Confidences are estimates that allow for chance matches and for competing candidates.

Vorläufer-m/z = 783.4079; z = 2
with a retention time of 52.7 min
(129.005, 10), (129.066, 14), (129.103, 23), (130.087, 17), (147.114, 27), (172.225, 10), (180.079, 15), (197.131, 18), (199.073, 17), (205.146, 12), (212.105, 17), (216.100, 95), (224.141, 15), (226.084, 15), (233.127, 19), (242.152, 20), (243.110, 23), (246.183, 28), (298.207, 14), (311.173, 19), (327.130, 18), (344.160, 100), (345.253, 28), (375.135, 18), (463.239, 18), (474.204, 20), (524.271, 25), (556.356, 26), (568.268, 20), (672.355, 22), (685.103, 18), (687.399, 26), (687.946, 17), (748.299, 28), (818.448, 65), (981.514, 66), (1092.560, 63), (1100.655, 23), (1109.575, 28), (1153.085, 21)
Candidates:
1) TNQLQYMQ(deam)NVVVK	50%
2) TNQLQYMQN(deam)VVVK	45%
From protein: Bromodomain-containing protein 3 (BRD3, Q15059)
Assignments (best match):
129.103: y1-H2O
130.087: y1-NH3
147.114: y1
199.073: b2-NH3
216.100: b2
242.152: QL internal
243.110: NQ internal
246.183: y2
327.130: b3-NH3
344.160: b3
345.253: y3
375.135: MQ(deam)N internal
474.204: MQ(deam)NV internal
568.268: b5-NH3
687.399: y6
818.448: y7
981.514: y8
1092.560: y9-NH3
1109.575: y9

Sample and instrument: Taxon: Homo sapiens. The proteins underwent trypsin digestion. Fragmentation method: HCD.